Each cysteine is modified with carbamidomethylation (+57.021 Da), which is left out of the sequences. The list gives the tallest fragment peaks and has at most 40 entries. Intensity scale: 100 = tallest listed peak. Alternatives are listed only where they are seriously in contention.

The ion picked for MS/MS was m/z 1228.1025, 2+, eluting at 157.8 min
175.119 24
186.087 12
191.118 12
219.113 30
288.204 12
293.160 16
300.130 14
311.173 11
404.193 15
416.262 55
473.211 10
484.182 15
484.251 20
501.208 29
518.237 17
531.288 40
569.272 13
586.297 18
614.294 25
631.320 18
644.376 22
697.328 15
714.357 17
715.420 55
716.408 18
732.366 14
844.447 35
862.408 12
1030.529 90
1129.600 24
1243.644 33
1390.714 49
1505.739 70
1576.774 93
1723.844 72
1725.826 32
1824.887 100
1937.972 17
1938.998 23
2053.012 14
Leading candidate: FAGQNLTFADFNVWEALDQLR
Confidence: firm, 99%
Chemical formula: C113H163N29O33
Calculated monoisotopic mass: 2454.1968 Da
Share of listed intensity explained: 77%
Bond coverage: 17 of 20
Protein: glutathione transferase (NEMVEDRAFT_v1g226731, A7S182)
Location: 149-169
Taxon: Nematostella vectensis
Precursor neutral mass: 2454.190 Da
Fragment ions:
y1 +R	175.119
y2 +L	288.204
y3 +Q	416.262
y4 +D	531.288
y5 +L	644.376
y7 +EA	844.447
y8 +W	1030.529
y9 +V	1129.600
y10 +N	1243.644
y11 +F	1390.714
y12 +D	1505.739
y13 +A	1576.774
y14 +F	1723.844
y15 +T	1824.887
y16 +L	1937.972
b2 +FA	219.113
b4 +GQ	404.193
b5 +N	518.237
b6 +L	631.320
b7 +T	732.366
b5-NH3	501.208
b6-NH3	614.294
b7-H2O	714.357
a2	191.118
internal GQ	186.087
internal GQN	300.130

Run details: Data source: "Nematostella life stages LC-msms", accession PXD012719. The sample originates from Nematostella vectensis. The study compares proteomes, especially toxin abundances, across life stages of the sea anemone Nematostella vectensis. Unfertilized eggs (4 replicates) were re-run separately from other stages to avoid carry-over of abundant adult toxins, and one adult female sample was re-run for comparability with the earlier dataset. Enzyme: trypsin. MS instrument: Q Exactive | fragmentation: HCD.